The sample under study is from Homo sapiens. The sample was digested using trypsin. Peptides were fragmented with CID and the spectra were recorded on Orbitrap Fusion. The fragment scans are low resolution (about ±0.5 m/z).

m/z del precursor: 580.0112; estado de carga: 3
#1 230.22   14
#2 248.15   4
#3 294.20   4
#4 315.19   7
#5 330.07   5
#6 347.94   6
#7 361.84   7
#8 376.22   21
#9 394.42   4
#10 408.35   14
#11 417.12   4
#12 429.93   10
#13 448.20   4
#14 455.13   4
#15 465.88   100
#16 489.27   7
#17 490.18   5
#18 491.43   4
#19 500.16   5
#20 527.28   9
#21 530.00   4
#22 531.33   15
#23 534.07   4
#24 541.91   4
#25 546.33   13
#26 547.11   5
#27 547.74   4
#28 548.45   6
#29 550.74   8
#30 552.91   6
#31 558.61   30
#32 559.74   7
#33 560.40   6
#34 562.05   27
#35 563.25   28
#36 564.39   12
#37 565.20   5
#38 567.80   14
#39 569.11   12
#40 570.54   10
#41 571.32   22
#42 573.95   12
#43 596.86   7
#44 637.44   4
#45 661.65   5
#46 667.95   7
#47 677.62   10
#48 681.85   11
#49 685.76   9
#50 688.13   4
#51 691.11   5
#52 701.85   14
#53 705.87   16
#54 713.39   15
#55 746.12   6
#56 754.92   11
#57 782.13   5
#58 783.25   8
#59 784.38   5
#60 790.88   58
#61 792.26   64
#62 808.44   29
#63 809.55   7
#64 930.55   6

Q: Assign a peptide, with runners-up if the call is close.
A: (tmt)-K(tmt)VEDMMK(ac)K(tmt)
Certainty: 0.99

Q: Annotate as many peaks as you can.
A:
376.22  y1
546.33  y2
677.62  y3
808.44  y4
408.35  b3^2+
930.55  b4
465.88  b4^2+
531.33  b5^2+
596.86  b6^2+
681.85  b7^2+
573.95  parent-H2O^3+
809.55  y4 M+1

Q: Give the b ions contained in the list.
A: b3, b4, b5, b6 and b7.

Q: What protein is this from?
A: Elongation factor 2 (EEF2, P13639), residues 252 to 259.

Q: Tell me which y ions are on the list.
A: y1, y2, y3 and y4.